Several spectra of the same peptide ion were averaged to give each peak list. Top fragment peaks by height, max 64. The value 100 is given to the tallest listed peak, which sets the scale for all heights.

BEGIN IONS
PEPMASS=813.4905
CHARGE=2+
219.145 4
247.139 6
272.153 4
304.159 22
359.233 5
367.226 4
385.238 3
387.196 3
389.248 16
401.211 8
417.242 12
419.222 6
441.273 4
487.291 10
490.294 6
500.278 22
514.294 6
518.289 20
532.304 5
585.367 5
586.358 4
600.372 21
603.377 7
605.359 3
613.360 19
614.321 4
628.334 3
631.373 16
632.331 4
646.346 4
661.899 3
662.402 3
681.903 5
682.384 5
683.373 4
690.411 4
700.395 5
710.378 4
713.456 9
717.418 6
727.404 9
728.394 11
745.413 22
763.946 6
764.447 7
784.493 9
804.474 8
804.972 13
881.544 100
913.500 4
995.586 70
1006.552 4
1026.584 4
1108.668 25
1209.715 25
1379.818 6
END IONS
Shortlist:
- VFGLTINPAILQAIR (prob. 99%)
Mods: none | Chemical formula: C76H128N20O19 | Share of listed intensity explained: 89%
Fragment ions: 219.145 [a2], 247.139 [b2], 272.153 [internal-GLT], 304.159 [b3], 359.233 [y3], 385.238 [internal-GLTI], 389.248 [a4], 417.242 [b4], 419.222 [internal-FGLT], 441.273 [y8++], 487.291 [y4], 490.294 [a5], 500.278 [b5-H2O], 518.289 [b5], 600.372 [y5], 603.377 [a6], 605.359 [y11++], 613.360 [b6-H2O], 631.373 [b6], 661.899 [y12++], 662.402 [y12++ isotope], 681.903 [y13-NH3++], 690.411 [y13++], 713.456 [y6], 717.418 [a7], 727.404 [b7-H2O], 728.394 [b7-NH3], 745.413 [b7], 763.946 [y14++], 764.447 [y14++ isotope], 784.493 [y7], 804.474 [parent-H2O++], 804.972 [parent-NH3++], 881.544 [y8], 913.500 [b9], 995.586 [y9], 1026.584 [b10], 1108.668 [y10], 1209.715 [y11], 1379.818 [y13]

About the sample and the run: Sample origin: Zea mays. Fragmented by CID.